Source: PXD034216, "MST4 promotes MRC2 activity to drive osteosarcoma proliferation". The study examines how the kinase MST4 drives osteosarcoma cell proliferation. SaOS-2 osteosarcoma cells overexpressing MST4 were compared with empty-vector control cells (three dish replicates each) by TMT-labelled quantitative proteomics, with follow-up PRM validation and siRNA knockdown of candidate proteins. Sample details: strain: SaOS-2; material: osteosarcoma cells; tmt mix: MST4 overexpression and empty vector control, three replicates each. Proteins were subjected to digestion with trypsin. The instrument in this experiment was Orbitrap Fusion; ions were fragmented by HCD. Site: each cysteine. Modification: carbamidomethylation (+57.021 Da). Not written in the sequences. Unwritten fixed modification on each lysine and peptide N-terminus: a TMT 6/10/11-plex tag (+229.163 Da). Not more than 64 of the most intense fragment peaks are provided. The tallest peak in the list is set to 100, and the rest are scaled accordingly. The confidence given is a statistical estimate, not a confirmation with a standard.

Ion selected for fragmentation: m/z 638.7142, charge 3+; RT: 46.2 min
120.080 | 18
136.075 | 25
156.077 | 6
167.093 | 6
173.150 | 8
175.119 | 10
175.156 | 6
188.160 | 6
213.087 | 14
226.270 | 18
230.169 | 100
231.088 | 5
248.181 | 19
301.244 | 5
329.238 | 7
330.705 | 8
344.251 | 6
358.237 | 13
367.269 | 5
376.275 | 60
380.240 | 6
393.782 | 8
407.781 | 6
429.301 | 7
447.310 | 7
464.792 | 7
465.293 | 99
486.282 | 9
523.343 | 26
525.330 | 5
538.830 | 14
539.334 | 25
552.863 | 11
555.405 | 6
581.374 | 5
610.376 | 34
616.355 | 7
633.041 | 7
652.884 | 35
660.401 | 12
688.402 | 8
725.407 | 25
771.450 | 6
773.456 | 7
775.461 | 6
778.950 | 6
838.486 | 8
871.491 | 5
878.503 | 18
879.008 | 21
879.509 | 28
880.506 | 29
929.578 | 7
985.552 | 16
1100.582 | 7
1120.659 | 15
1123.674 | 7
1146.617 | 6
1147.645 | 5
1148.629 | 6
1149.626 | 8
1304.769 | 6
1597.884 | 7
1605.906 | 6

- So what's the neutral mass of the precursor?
  Neutral mass = 3 × (m/z − 1.00728) = 1913.121 Da.

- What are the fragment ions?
  120.080 [imm. F] | 136.075 [imm. Y] | 230.169 [cleaved tag] | 376.275 [y1] | 407.781 [b3^2] | 465.293 [b4^2] | 538.830 [b5^2] | 539.334 [y2] | 610.376 [y3] | 633.041 [prec-NH3^3] | 652.884 [b7^2] | 688.402 [b8^2] | 725.407 [y4] | 778.950 [y9^2] | 838.486 [y5] | 929.578 [b4] | 985.552 [y6] | 1100.582 [y7] | 1304.769 [b7]

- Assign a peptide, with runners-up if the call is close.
  QKVDFIDAYK
Confidence: 99%

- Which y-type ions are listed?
  y1, y2, y3, y4, y5, y6, y7 and y9.

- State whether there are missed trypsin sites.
  Missed after K2; count 1.

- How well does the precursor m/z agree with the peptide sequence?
  The theoretical m/z is 638.7150, which gives an error of -1.2 ppm.

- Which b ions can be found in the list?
  b3, b4, b5, b7 and b8.